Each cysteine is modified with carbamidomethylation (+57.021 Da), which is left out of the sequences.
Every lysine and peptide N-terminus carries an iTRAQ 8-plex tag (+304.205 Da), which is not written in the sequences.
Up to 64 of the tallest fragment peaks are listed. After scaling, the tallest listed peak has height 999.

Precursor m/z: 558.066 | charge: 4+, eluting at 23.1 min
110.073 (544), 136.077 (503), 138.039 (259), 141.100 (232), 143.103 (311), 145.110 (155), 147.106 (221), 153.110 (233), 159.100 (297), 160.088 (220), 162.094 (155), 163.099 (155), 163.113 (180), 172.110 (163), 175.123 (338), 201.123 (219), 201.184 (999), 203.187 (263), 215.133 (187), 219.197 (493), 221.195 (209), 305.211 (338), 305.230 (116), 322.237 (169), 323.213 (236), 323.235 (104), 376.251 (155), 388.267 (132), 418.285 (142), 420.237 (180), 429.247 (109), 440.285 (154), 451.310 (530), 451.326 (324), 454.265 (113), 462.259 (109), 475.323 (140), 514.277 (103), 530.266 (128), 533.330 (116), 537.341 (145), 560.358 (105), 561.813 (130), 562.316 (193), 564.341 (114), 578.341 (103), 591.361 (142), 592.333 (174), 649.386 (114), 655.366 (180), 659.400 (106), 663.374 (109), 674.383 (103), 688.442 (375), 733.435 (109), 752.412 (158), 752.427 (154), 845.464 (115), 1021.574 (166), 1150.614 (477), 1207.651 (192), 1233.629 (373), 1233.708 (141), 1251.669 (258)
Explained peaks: y1 +K at 451.310, y3 +GM(+15.99) at 655.366, y4 +P at 752.427, b5++ at 454.265, b7 +GG at 1021.574, b8 +E at 1150.614, b9 +T at 1251.669, b2-NH3 at 591.361, b9-H2O at 1233.629, whole tag at 305.211
Rank 1: RFGLEGGETLIPGM(+15.99)K [98%]
Calculated mass: 2228.2448 Da
Intensity explained: 20%
Bond coverage: 7 of 14
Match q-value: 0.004
Precursor neutral mass: 2228.235 Da
Residues the ladder does not order: R1-E5, G13-M14

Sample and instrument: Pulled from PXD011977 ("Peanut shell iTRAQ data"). Sample species: Arachis hypogaea. Recorded for this sample: run type: fraction series; material: shell; extract: high-pH reversed-phase peptide fraction; itraq channels: mixed treatment conditions. The protease used was trypsin. The instrument was TripleTOF 5600.